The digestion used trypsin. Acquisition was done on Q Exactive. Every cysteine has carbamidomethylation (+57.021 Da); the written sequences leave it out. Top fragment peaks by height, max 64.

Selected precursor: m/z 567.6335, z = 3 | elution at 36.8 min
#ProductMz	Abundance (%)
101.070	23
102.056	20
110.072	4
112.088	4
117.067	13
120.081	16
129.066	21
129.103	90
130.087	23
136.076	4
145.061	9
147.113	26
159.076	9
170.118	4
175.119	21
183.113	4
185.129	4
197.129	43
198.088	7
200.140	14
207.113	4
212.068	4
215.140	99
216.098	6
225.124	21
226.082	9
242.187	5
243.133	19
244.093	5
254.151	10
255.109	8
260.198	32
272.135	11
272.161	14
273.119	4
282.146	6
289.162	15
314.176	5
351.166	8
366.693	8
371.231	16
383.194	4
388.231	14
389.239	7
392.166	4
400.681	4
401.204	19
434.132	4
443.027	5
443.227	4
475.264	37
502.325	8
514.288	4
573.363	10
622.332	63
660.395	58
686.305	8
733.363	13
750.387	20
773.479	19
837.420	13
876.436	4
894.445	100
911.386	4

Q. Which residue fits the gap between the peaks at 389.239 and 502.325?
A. The match is leucine or isoleucine (L/I): gap 113.086, residue mass 113.084.

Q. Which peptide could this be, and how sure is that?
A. AKNEENNQISALELK (0.99)

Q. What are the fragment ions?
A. {"147.113": "y1", "260.198": "y2", "389.239": "y3", "502.325": "y4", "573.363": "y5", "660.395": "y6", "773.479": "y7", "200.140": "b2", "443.227": "b4", "400.681": "b7++", "129.103": "y1-H2O", "130.087": "y1-NH3", "242.187": "y2-H2O", "371.231": "y3-H2O", "183.113": "b2-NH3", "392.166": "b7-NH3++", "911.386": "b8-NH3", "254.151": "int ISA-H2O", "272.161": "int ISA", "401.204": "int SALE", "101.070": "Imm-Q", "102.056": "Imm-E"}

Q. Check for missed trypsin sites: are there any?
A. 1, after K2.

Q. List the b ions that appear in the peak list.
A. b2, b4 and b7.